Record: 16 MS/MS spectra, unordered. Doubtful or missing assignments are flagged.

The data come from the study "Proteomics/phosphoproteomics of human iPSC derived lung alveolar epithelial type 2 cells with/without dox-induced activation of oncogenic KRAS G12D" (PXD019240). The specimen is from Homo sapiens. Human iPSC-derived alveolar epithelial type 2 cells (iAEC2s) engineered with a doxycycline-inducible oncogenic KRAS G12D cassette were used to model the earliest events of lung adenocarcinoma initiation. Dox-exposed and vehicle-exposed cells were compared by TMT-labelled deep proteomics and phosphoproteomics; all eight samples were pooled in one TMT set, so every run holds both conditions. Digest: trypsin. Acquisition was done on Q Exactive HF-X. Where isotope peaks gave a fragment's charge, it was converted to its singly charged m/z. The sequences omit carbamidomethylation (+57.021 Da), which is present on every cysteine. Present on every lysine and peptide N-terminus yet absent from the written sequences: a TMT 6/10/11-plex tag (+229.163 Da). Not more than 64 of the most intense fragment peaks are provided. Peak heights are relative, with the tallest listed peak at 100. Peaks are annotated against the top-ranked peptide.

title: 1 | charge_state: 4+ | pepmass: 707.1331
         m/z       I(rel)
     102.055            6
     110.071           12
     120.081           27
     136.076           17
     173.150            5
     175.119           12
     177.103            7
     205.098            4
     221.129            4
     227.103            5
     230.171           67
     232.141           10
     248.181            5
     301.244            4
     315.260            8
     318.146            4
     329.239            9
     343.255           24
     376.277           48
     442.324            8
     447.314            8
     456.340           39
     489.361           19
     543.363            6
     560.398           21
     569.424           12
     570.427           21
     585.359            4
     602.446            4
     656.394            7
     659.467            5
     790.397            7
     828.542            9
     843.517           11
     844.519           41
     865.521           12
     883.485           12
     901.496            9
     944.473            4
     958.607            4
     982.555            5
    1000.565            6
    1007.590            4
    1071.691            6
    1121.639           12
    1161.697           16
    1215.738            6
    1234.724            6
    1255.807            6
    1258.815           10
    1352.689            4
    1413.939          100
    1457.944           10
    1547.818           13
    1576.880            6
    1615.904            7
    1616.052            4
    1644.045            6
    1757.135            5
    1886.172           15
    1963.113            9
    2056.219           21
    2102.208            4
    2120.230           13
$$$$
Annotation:
376.277: y(1) +K
489.361: y(2) +I
560.398: y(3) +A
659.467: y(4) +V
343.255: b(1) +I
585.359: b(4) +GQG
656.394: b(5) +A
901.496: b(8) +SGT
1000.565: b(9) +V
883.485: b(8)-H2O
982.555: b(9)-H2O
315.260: a(1)
102.055: imm. E
136.076: imm. Y
230.171: tag ion
Match: IGQGASGTVYTAMDVATGQEVAIK
Confidence: 90%
Bonds covered: 9 of 23
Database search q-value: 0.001
From protein: Serine/threonine-protein kinase PAK 1 (PAK1, Q13153)
Taxon: Homo sapiens

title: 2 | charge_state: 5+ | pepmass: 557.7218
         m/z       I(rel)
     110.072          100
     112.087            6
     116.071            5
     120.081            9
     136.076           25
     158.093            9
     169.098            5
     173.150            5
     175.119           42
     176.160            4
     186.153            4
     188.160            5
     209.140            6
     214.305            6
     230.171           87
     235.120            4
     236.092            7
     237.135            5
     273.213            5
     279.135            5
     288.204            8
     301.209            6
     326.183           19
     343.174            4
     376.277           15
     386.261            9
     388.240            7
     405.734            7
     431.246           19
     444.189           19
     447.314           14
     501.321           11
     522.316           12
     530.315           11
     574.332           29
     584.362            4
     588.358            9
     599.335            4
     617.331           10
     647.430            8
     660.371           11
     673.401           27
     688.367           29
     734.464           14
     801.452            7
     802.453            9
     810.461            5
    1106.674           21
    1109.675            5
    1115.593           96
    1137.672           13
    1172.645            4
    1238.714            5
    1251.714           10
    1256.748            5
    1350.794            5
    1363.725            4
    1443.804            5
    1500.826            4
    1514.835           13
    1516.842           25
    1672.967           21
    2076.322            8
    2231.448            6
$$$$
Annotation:
175.119: y(1) +R
288.204: y(2) +I
522.316: y(4) +PH
326.183: y(5)^2+ +E
431.246: b(2) +SN
530.315: b(3) +V
1137.672: b(6) +SYK
1251.714: b(7) +N
158.093: y(1)-NH3
1516.842: y(11)-NH3
599.335: b(4)-H2O
1109.675: a(6)
584.362: int. PKE
110.072: imm. H
112.087: imm. R-NH3
136.076: imm. Y
230.171: tag ion
Match: SNVSYKNPSLMPKEPHIR
Confidence: 90%
Bonds covered: 8 of 17
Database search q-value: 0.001
From protein: FACT complex subunit SPT16 (SUPT16H, Q9Y5B9)
Taxon: Homo sapiens

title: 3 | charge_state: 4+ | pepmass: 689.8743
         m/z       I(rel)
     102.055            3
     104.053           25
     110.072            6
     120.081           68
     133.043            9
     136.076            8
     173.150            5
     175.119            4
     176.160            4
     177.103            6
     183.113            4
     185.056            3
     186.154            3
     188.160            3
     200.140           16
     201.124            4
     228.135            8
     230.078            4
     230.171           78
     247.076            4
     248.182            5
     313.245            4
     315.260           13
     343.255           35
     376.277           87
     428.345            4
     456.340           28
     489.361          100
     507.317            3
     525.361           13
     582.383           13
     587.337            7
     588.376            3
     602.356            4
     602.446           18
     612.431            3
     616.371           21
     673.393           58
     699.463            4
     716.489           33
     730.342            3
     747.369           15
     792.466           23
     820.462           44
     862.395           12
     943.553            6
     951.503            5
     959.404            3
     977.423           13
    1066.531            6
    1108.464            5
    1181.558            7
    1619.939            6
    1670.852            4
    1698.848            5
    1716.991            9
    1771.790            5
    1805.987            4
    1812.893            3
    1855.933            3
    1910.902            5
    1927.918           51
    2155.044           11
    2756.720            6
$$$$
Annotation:
376.277: y(1) +K
489.361: y(2) +L
602.446: y(3) +I
716.489: y(4) +N
1805.987: y(11)
343.255: b(1) +L
456.340: b(2) +I
616.371: b(3) +C
673.393: b(4) +G
820.462: b(5) +F
951.503: b(6) +M
1066.531: b(7) +D
1181.558: b(8) +D
1698.848: b(10) +CK
1812.893: b(11) +N
1927.918: b(12) +D
2155.044: b(14) +IN
699.463: y(4)-NH3
1910.902: b(12)-NH3
315.260: a(1)
428.345: a(2)
588.376: a(3)
792.466: a(5)
1670.852: a(10)
200.140: int. IN-CO
228.135: int. IN
230.078: int. ND
247.076: int. MD
587.337: int. KND
747.369: int. DCKN
104.053: imm. M
120.081: imm. F
133.043: imm. C(cam)
230.171: tag ion
Match: LICGFMDDCKNDINILK
Confidence: 99%
Bonds covered: 15 of 16
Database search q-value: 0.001
From protein: Golgi apparatus protein 1 (GLG1, Q92896)
Taxon: Homo sapiens

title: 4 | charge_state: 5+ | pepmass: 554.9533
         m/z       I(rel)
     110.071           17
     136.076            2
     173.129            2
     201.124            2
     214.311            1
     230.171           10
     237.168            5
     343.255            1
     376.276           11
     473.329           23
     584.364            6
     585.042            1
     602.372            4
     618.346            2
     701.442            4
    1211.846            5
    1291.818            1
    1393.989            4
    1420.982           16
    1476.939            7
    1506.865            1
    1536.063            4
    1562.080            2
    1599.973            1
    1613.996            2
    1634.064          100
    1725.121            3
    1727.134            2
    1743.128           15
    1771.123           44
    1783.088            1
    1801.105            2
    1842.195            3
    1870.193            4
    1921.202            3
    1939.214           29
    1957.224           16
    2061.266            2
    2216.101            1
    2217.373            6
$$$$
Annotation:
376.276: y(1) +K
473.329: y(2) +P
237.168: y(2)^2+
602.372: y(3) +E
701.442: y(4) +V
343.255: b(1) +I
1211.846: b(5)
1634.064: b(9)
1771.123: b(10) +H
1870.193: b(11) +V
1957.224: b(12) +S
584.364: y(3)-H2O
618.346: y(9)-NH3^2+
1939.214: b(12)-H2O
1743.128: a(10)
1842.195: a(11)
173.129: int. SI-CO
201.124: int. SI
110.071: imm. H
230.171: tag ion
Match: IGPKKPLPDHVSIVEPK
Confidence: 99%
Bonds covered: 10 of 16
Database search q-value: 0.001
From protein: Small ribosomal subunit protein uS3 (RPS3, P23396)
Taxon: Homo sapiens

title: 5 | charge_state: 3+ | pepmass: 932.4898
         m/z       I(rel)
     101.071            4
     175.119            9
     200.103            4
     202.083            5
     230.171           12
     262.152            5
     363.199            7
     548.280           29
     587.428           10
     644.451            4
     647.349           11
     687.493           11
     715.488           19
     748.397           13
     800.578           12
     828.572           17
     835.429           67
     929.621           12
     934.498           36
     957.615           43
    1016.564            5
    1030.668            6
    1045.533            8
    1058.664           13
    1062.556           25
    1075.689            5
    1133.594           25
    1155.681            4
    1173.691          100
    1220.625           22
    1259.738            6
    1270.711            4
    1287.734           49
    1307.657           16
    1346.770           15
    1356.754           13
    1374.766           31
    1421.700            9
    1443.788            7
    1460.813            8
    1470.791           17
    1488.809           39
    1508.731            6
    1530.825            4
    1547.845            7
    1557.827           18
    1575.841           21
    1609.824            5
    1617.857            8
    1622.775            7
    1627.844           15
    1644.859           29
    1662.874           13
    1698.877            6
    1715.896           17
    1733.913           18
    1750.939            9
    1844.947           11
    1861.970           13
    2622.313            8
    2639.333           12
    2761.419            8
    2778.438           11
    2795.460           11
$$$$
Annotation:
175.119: y(1) +R
262.152: y(2) +S
363.199: y(3) +T
548.280: y(5) +GQ
647.349: y(6) +V
748.397: y(7) +T
835.429: y(8) +S
934.498: y(9) +V
1062.556: y(10) +Q
1133.594: y(11) +A
1220.625: y(12) +S
1307.657: y(13) +S
1421.700: y(14) +N
1508.731: y(15) +S
1622.775: y(16) +N
587.428: b(1) +K
644.451: b(2) +G
715.488: b(3) +A
828.572: b(4) +L
957.615: b(5) +E
1058.664: b(6) +T
1173.691: b(7) +D
1287.734: b(8) +N
1374.766: b(9) +S
1488.809: b(10) +N
1575.841: b(11) +S
1662.874: b(12) +S
1733.913: b(13) +A
1861.970: b(14) +Q
1045.533: y(10)-NH3
1155.681: b(7)-H2O
1270.711: b(8)-NH3
1356.754: b(9)-H2O
1470.791: b(10)-H2O
1557.827: b(11)-H2O
1644.859: b(12)-H2O
1715.896: b(13)-H2O
1844.947: b(14)-NH3
687.493: a(3)
800.578: a(4)
929.621: a(5)
1030.668: a(6)
1259.738: a(8)
1346.770: a(9)
1460.813: a(10)
1547.845: a(11)
2795.460: precursor
200.103: int. AQ
202.083: int. NS
101.071: imm. Q
230.171: tag ion
Match: KGALETDNSNSSAQVSTVGQTSR
Confidence: 99%
Bonds covered: 21 of 22
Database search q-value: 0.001
From protein: Trinucleotide repeat-containing gene 6B protein (TNRC6B, Q9UPQ9)
Taxon: Homo sapiens

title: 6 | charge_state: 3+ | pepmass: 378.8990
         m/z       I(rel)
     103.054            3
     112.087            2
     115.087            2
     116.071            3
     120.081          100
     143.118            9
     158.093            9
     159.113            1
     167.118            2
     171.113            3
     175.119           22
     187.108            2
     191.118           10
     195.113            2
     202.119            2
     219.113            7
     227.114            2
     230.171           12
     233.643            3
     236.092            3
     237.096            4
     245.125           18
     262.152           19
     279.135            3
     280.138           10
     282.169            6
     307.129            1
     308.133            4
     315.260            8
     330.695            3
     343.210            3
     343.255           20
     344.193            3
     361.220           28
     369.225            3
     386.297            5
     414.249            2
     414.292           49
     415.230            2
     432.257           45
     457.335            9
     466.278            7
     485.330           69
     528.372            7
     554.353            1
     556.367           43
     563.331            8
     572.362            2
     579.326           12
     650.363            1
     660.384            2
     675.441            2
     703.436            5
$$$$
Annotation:
175.119: y(1) +R
262.152: y(2) +S
361.220: y(3) +V
432.257: y(4) +A
579.326: y(5) +F
650.363: y(6) +A
343.255: b(1) +L
414.292: b(2) +A
485.330: b(3) +A
556.367: b(4) +A
703.436: b(5) +F
158.093: y(1)-NH3
245.125: y(2)-NH3
343.210: y(3)-H2O
344.193: y(3)-NH3
414.249: y(4)-H2O
415.230: y(4)-NH3
315.260: a(1)
386.297: a(2)
457.335: a(3)
528.372: a(4)
675.441: a(5)
143.118: int. AV-CO
159.113: int. VS-CO
171.113: int. AV
187.108: int. VS
191.118: int. AF-CO
219.113: int. AF
112.087: imm. R-NH3
120.081: imm. F
230.171: tag ion
Match: LAAAFAVSR
Confidence: 99%
Bonds covered: 8 of 8
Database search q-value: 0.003
From protein: Trifunctional enzyme subunit beta, mitochondrial (HADHB, P55084)
Taxon: Homo sapiens

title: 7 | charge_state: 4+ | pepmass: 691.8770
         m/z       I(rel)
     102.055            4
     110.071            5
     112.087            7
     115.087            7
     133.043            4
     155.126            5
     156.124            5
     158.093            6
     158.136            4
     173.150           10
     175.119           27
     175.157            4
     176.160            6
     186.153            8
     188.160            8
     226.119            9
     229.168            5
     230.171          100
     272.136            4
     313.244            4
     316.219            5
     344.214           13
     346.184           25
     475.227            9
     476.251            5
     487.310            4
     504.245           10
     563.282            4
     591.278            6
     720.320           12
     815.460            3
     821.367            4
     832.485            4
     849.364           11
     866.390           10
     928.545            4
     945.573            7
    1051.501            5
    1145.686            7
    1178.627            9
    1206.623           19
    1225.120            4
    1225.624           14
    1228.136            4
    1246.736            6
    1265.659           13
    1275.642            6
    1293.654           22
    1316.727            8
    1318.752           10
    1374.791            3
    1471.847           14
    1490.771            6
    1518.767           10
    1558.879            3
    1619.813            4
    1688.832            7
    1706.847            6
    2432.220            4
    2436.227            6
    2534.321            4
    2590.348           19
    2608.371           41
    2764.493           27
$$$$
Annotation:
175.119: y(1) +R
346.184: y(3) +GN
475.227: y(4) +E
832.485: y(5) +K
945.573: y(6) +L
1145.686: y(8) +SI
1246.736: y(9) +T
1374.791: y(10) +Q
1471.847: y(11) +P
1558.879: y(12) +S
344.214: b(1) +N
504.245: b(2) +C
591.278: b(3) +S
720.320: b(4) +E
849.364: b(5) +E
1206.623: b(6) +K
1293.654: b(7) +S
1518.767: b(9) +PQ
1619.813: b(10) +T
1706.847: b(11) +S
158.093: y(1)-NH3
272.136: y(2)-NH3
815.460: y(5)-NH3
928.545: y(6)-NH3
1275.642: b(7)-H2O
1688.832: b(11)-H2O
316.219: a(1)
476.251: a(2)
563.282: a(3)
821.367: a(5)
1178.627: a(6)
1265.659: a(7)
1490.771: a(9)
2764.493: precursor
226.119: int. PQ
487.310: int. EK
102.055: imm. E
112.087: imm. R-NH3
133.043: imm. C(cam)
230.171: tag ion
Match: NCSEEKSPQTSILKEGNR
Confidence: 99%
Bonds covered: 16 of 17
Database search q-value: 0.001
From protein: RING finger protein 214 (RNF214, Q8ND24)
Taxon: Homo sapiens

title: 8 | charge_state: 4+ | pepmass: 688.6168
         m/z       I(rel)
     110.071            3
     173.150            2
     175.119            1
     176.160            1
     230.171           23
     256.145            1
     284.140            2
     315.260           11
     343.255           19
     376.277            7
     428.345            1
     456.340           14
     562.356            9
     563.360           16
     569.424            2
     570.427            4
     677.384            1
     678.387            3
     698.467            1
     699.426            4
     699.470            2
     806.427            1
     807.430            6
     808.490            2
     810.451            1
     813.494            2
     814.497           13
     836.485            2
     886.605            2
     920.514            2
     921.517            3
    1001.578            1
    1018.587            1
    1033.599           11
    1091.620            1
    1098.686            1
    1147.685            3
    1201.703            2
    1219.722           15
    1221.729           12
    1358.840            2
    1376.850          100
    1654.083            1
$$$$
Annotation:
175.119: y(1) +R
810.451: b(5)
110.071: imm. H
230.171: tag ion
Match: VHLCAAQLLQLTNLEHDVYER
Confidence: 60%
Competing matches: LYVRCVFITDDFRDTM[Oxidation]PK with an M+1 precursor (15%); other (25%)
More than one sequence is compatible with the scan.

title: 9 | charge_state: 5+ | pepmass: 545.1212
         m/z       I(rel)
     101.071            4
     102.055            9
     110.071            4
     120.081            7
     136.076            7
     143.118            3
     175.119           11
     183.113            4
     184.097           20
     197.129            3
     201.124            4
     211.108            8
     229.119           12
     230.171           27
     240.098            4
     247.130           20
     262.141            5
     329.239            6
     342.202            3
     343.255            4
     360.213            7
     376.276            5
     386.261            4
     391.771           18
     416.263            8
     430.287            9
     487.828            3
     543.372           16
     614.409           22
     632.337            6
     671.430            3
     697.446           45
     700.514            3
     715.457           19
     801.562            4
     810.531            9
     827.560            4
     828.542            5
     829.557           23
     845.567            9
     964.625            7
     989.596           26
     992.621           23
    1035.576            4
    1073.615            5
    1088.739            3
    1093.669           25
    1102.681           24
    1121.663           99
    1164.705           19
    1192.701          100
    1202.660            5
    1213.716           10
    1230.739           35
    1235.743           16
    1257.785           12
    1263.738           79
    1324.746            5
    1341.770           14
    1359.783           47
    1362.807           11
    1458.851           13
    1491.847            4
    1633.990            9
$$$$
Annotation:
175.119: y(1) +R
416.263: y(3) +QI
632.337: y(5) +SE
989.596: y(6) +K
1102.681: y(7) +L
1230.739: y(8) +Q
1359.783: y(9) +E
1458.851: y(10) +V
343.255: b(1) +L
700.514: b(2) +K
829.557: b(3) +E
992.621: b(4) +Y
1121.663: b(5) +E
1192.701: b(6) +A
1263.738: b(7) +A
1362.807: b(8) +V
1491.847: b(9) +E
1213.716: y(8)-NH3
1341.770: y(9)-H2O
801.562: a(3)
964.625: a(4)
1093.669: a(5)
1164.705: a(6)
1235.743: a(7)
201.124: int. VE-CO
211.108: int. VE-H2O
229.119: int. VE
101.071: imm. Q
102.055: imm. E
136.076: imm. Y
230.171: tag ion
Match: LKEYEAAVEQLKSEQIR
Confidence: 99%
Bonds covered: 14 of 16
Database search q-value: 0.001

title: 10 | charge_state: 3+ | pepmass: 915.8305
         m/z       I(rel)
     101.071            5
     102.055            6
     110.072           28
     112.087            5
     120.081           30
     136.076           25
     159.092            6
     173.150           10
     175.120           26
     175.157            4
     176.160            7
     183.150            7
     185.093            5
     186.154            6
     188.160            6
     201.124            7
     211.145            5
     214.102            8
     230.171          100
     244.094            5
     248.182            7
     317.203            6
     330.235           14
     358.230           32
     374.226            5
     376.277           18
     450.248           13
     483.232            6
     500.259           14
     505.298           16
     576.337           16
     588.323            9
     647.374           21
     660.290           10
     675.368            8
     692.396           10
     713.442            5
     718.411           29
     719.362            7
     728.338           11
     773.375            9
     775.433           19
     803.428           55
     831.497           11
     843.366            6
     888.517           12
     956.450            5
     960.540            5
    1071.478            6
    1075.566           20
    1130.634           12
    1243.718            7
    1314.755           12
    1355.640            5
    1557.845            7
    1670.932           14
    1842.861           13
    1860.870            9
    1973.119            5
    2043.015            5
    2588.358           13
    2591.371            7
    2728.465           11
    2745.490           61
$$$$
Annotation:
175.120: y(1) +R
500.259: y(4) +PNN
660.290: y(5) +C
773.375: y(6) +L
1130.634: y(7) +K
1243.718: y(8) +I
1314.755: y(9) +A
1557.845: y(11) +NE
1670.932: y(12) +L
358.230: b(1) +Q
505.298: b(2) +F
576.337: b(3) +A
647.374: b(4) +A
718.411: b(5) +A
831.497: b(6) +L
960.540: b(7) +E
1075.566: b(8) +D
1973.119: b(14)
483.232: y(4)-NH3
330.235: a(1)
2745.490: precursor
101.071: imm. Q
102.055: imm. E
112.087: imm. R-NH3
120.081: imm. F
230.171: tag ion
Match: QFAAALEDLNEAIKLCPNNR
Confidence: 99%
Bonds covered: 16 of 19
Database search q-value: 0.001
From protein: Protein TANC2 (TANC2, Q9HCD6)
Taxon: Homo sapiens

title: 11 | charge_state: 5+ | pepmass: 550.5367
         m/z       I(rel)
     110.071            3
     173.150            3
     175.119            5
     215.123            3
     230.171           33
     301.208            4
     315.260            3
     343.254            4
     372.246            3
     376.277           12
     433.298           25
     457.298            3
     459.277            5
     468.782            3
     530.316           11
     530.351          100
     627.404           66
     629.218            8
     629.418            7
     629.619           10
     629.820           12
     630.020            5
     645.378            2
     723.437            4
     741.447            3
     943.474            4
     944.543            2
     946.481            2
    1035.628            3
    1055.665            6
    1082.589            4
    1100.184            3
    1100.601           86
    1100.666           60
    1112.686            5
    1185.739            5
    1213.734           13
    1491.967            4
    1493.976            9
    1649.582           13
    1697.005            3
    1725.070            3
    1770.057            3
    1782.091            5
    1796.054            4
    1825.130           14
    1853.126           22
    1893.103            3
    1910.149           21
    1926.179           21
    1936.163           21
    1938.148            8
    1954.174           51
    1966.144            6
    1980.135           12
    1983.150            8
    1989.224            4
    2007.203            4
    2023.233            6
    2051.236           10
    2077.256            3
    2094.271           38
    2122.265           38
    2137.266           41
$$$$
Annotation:
376.277: y(1) +K
433.298: y(2) +G
530.351: y(3) +P
627.404: y(4) +P
301.208: b(1) +A
372.246: b(2) +A
459.277: b(3) +S
530.316: b(4) +A
1055.665: b(7) +PAK
1112.686: b(8) +G
1213.734: b(9) +T
1725.070: b(12) +PGK
1782.091: b(13) +G
1853.126: b(14) +A
1954.174: b(15) +T
2051.236: b(16) +P
2122.265: b(17) +A
1936.163: b(15)-H2O
1185.739: a(9)
1825.130: a(14)
1926.179: a(15)
2023.233: a(16)
2094.271: a(17)
741.447: int. PGKGAT
230.171: tag ion
Match: AASAPAKGTPGKGATPAPPGK
Confidence: 99%
Bonds covered: 16 of 20
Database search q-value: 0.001
From protein: Treacle protein (TCOF1, Q13428)
Taxon: Homo sapiens

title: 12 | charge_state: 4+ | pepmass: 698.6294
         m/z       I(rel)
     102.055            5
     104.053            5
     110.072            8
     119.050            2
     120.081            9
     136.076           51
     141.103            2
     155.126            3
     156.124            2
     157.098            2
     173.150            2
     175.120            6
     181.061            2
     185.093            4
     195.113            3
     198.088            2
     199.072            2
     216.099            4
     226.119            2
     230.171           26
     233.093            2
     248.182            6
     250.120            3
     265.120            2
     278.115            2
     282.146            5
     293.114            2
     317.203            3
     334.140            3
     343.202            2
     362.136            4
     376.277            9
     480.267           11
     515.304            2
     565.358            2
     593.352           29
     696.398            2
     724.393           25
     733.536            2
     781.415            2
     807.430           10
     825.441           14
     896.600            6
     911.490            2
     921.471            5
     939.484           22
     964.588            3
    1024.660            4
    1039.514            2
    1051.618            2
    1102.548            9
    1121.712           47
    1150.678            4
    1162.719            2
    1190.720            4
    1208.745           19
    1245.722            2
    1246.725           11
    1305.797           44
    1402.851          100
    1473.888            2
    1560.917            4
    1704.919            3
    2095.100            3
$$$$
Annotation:
376.277: y(1) +K
733.536: y(2) +K
896.600: y(3) +Y
1024.660: y(4) +Q
1121.712: y(5) +P
1208.745: y(6) +S
1305.797: y(7) +P
1402.851: y(8) +P
1473.888: y(9) +A
1560.917: y(10) +S
317.203: b(1) +S
480.267: b(2) +Y
593.352: b(3) +L
724.393: b(4) +M
825.441: b(5) +T
939.484: b(6) +N
1102.548: b(7) +Y
807.430: b(5)-H2O
921.471: b(6)-H2O
565.358: a(3)
696.398: a(4)
911.490: a(6)
157.098: int. PS-CO
185.093: int. PS
195.113: int. PP
198.088: int. TN-H2O
216.099: int. TN
226.119: int. PQ
250.120: int. NY-CO
265.120: int. YE-CO
278.115: int. NY
282.146: int. PPS
293.114: int. YE
102.055: imm. E
104.053: imm. M
136.076: imm. Y
230.171: tag ion
Match: SYLMTNYESAPPSPQYKK
Confidence: 99%
Bonds covered: 17 of 17
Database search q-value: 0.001
From protein: Gamma-glutamylcyclotransferase (GGCT, O75223)
Taxon: Homo sapiens

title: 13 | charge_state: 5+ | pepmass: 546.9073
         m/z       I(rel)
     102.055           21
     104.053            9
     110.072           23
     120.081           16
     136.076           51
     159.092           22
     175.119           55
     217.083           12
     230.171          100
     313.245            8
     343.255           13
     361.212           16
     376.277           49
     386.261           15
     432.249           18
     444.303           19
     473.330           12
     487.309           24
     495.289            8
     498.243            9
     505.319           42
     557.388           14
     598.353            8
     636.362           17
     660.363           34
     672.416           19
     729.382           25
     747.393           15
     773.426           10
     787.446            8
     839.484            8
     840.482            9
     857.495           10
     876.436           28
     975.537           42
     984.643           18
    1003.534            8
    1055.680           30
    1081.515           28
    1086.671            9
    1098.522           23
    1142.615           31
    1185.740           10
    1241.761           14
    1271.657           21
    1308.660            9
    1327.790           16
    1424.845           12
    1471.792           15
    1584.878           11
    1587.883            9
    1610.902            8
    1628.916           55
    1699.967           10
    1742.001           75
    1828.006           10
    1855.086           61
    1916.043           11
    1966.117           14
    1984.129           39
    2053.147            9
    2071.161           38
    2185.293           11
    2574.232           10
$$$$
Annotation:
175.119: y(1) +R
498.243: y(4) +AHD
1142.615: y(8)
1271.657: y(9) +E
1628.916: y(10) +K
1742.001: y(11) +L
1855.086: y(12) +L
1984.129: y(13) +E
2071.161: y(14) +S
361.212: b(1) +M
432.249: b(2) +A
660.363: b(4) +DL
747.393: b(5) +S
876.436: b(6) +E
1610.902: y(10)-H2O
1966.117: y(13)-H2O
2053.147: y(14)-H2O
729.382: b(5)-H2O
217.083: int. SE
487.309: int. KE
102.055: imm. E
104.053: imm. M
110.072: imm. H
230.171: tag ion
Match: MADLSELLKEGTKEAHDR
Confidence: 99%
Bonds covered: 11 of 17
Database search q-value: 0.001
From protein: Heme oxygenase 2 (HMOX2, P30519)
Taxon: Homo sapiens

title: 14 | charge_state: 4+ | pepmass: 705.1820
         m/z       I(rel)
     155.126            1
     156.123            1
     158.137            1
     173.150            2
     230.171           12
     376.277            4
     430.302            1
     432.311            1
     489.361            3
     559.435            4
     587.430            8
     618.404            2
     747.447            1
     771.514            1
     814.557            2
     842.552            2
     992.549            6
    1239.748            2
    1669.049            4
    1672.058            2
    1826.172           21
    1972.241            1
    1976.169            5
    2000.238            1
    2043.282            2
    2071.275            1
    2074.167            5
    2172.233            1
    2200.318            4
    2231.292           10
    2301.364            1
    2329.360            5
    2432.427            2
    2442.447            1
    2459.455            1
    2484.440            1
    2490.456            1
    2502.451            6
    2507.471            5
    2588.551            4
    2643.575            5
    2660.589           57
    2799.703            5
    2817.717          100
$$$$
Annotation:
376.277: y(1) +K
489.361: y(2) +L
618.404: y(3) +E
747.447: y(4) +E
992.549: y(7) +SSA
1976.169: y(12)
2231.292: y(15) +PSA
587.430: b(1) +K
771.514: b(3) +PS
842.552: b(4) +A
1826.172: b(9)
2000.238: b(11) +SS
2071.275: b(12) +A
2200.318: b(13) +E
2329.360: b(14) +E
2442.447: b(15) +L
559.435: a(1)
814.557: a(4)
1972.241: a(11)
2043.282: a(12)
2301.364: a(14)
2817.717: precursor
230.171: tag ion
Match: KPSAPKKGDSSAEELK
Confidence: 99%
Bonds covered: 9 of 15
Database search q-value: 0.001
From protein: Large ribosomal subunit protein eL13 (RPL13, P26373)
Taxon: Homo sapiens

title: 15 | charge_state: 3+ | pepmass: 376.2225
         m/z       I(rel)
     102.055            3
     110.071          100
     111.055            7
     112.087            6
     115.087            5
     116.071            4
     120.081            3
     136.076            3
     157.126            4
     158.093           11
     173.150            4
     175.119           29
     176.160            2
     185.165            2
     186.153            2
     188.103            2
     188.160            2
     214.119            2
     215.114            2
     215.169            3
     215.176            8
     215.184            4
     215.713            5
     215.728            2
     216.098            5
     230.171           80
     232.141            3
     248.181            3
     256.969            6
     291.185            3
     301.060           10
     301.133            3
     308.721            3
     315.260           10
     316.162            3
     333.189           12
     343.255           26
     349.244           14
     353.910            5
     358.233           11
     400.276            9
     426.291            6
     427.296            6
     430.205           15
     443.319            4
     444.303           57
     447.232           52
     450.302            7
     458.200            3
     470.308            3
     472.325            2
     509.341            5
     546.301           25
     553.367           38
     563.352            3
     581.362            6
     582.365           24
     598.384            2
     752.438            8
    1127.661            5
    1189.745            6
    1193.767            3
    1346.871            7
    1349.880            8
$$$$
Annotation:
175.119: y(1) +R
232.141: y(2) +G
333.189: y(3) +T
447.232: y(4) +N
546.301: y(5) +V
343.255: b(1) +L
444.303: b(2) +T
581.362: b(3) +H
291.185: b(3)^2+
158.093: y(1)-NH3
215.114: y(2)-NH3
316.162: y(3)-NH3
430.205: y(4)-NH3
426.291: b(2)-H2O
563.352: b(3)-H2O
315.260: a(1)
553.367: a(3)
188.103: int. NT-CO
214.119: int. VN
216.098: int. NT
110.071: imm. H
112.087: imm. R-NH3
230.171: tag ion
Match: LTHVNTGR
Confidence: 99%
Bonds covered: 7 of 7
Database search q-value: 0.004
From protein: Stromal cell-derived factor 2 (SDF2, Q99470)
Taxon: Homo sapiens

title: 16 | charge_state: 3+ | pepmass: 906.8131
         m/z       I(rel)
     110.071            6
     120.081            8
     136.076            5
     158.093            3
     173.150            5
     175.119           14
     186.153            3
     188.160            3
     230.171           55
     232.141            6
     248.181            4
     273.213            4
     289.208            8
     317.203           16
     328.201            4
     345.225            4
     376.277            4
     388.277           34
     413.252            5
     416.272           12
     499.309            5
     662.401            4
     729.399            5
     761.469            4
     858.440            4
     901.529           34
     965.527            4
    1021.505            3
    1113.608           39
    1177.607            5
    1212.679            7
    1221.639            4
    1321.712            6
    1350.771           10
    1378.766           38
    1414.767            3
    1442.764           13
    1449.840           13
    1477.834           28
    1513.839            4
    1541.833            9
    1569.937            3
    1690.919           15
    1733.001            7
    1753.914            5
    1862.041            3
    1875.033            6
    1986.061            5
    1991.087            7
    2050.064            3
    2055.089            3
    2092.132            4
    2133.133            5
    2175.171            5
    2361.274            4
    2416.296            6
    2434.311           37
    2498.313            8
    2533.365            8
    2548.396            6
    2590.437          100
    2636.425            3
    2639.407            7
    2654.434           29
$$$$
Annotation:
175.119: y(1) +R
232.141: y(2) +G
345.225: y(3) +I
662.401: y(6) +GFI
761.469: y(7) +V
965.527: y(9) +GM[Oxidation]
1177.607: y(11) +PD
2055.089: y(16)
317.203: b(1) +S
416.272: b(2) +V
1442.764: b(8)
1541.833: b(9) +V
1753.914: b(11) +PD
158.093: y(1)-NH3
328.201: y(3)-NH3
901.529: y(9)-CH4SO
1113.608: y(11)-CH4SO
1212.679: y(12)-CH4SO
1569.937: y(13)-CH4SO
1733.001: y(14)-CH4SO
1862.041: y(15)-CH4SO
1991.087: y(16)-CH4SO
2092.132: y(17)-CH4SO
499.309: b(3)-CH4SO
729.399: b(5)-CH4SO
858.440: b(6)-CH4SO
1021.505: b(7)-CH4SO
1378.766: b(8)-CH4SO
1477.834: b(9)-CH4SO
2050.064: b(15)-CH4SO
289.208: a(1)
388.277: a(2)
1414.767: a(8)
1513.839: a(9)
120.081: imm. F
136.076: imm. Y
230.171: tag ion
Match: SVM[Oxidation]TEEYKVPDGM[Oxidation]VGFIIGR
Confidence: 98%
Bonds covered: 11 of 19
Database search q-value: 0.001
From protein: Far upstream element-binding protein 1 (FUBP1, Q96AE4)
Taxon: Homo sapiens